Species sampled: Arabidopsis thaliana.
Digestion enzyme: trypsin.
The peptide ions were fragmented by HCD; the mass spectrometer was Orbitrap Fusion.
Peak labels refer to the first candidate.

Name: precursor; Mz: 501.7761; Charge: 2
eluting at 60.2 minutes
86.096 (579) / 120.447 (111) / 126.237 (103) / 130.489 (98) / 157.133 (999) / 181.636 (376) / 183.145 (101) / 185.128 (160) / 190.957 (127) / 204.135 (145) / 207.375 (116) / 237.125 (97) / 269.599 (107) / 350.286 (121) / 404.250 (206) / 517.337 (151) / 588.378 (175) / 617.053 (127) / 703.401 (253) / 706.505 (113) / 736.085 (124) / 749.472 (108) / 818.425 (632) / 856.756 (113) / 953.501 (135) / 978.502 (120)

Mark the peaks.
- 86.096: imm L/I
- 157.133: a2
- 185.128: b2
- 204.135: y2
- 404.250: y4
- 517.337: y5
- 588.378: y6
- 703.401: y7
- 818.425: y8

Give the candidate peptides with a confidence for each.
* ALDDAISLGK - 99%

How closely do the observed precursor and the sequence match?
From the calculated m/z, 501.7769, an error of -1.7 ppm follows.